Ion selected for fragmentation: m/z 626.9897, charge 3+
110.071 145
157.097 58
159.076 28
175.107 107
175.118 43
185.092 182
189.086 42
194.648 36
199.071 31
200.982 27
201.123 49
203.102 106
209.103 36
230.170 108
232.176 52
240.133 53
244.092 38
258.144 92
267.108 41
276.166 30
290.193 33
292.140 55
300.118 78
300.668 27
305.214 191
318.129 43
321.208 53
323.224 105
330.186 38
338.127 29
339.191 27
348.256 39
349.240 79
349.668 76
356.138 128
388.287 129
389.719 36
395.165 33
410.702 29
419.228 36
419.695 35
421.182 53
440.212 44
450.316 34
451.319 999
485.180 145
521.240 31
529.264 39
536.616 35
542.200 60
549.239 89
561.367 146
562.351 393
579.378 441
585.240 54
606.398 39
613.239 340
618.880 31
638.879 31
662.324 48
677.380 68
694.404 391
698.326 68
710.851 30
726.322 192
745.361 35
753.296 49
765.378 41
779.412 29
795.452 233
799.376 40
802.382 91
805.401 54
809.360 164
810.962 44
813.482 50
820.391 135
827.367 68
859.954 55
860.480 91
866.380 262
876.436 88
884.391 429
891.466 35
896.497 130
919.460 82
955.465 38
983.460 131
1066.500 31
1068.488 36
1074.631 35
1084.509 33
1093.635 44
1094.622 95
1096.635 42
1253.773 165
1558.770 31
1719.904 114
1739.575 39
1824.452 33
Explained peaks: 451.319 (y1); 579.378 (y2); 290.193 (y2++); 694.404 (y3); 795.452 (y4); 896.497 (y5); 356.138 (b3); 485.180 (b4); 542.200 (b5); 613.239 (b6); 726.322 (b7); 827.367 (b8); 884.391 (b9); 983.460 (b10); 1084.509 (b11); 561.367 (y2-H2O); 562.351 (y2-NH3); 677.380 (y3-NH3); 339.191 (y3-NH3++); 389.719 (y4-NH3++); 292.140 (b3-CH4SO); 338.127 (b3-H2O); 421.182 (b4-CH4SO); 549.239 (b6-CH4SO); 662.324 (b7-CH4SO); 809.360 (b8-H2O); 820.391 (b9-CH4SO); 866.380 (b9-H2O); 919.460 (b10-CH4SO); 1066.500 (b11-H2O); 585.240 (a6); 698.326 (a7); 799.376 (a8); 955.465 (a10); 157.097 (internal-GV); 159.076 (internal-TG); 175.107 (internal-TT-CO); 185.092 (internal-TT-H2O); 201.123 (internal-VT); 203.102 (internal-TT); 209.103 (internal-AH); 240.133 (internal-TGV-H2O); 244.092 (internal-DQ); 258.144 (internal-TGV); 267.108 (internal-HE); 300.118 (internal-TTD-H2O); 318.129 (internal-TTD); 395.165 (internal-AHEG); 110.071 (Imm-H); 305.214 (tag ion)
Sequences that fit:
- M[Oxidation]AHEGALTGVTTDQK[TMTpro] (weak)
- MAH[Oxidation]EGALTGVTTDQK[TMTpro] (very weak)
The peaks do not settle the modification site.
Source protein: Titin (Ttn, A2ASS6)

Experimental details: The origin of the sample is Mus musculus. Sample details: strain: C57BL/6J; genotype: wild type; mixed in run: ages 6, 15, 24 and 30 months. Enzyme used for proteolysis: trypsin. MS used: Orbitrap Fusion Lumos.